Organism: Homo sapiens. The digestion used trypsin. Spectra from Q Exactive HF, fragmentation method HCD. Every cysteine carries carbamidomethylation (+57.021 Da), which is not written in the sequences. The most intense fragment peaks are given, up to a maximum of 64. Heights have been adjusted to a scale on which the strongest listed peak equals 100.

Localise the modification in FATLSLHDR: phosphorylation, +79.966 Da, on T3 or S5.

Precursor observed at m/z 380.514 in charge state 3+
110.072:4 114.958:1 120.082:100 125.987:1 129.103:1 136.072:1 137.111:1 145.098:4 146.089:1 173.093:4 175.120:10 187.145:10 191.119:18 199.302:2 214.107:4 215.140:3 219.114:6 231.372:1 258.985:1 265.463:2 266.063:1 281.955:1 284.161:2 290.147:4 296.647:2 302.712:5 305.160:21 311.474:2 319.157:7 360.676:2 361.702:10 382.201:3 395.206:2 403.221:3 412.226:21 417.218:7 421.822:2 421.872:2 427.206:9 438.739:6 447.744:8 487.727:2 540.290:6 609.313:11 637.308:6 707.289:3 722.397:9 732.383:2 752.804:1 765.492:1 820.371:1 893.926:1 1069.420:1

y5 at 707.289 and y6 at 820.371 can be explained by S5 but not by T3. It is on S5, making the peptide FATLS[Phospho]LHDR.

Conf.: very strong
Peak labels: 110.072 (H immonium); 120.082 (F immonium); 145.098 (internal-AT-CO); 173.093 (internal-AT); 175.120 (y1); 187.145 (internal-TL-CO); 191.119 (a2); 214.107 (y3++); 215.140 (internal-TL); 219.114 (b2); 290.147 (y2); 305.160 (y5-H3PO4++); 361.702 (y6-H3PO4++); 412.226 (y7-H3PO4++); 427.206 (y3); 447.744 (y8-H3PO4++); 487.727 (y8-H2O++); 540.290 (y4); 609.313 (y5-H3PO4); 707.289 (y5); 722.397 (y6-H3PO4); 820.371 (y6)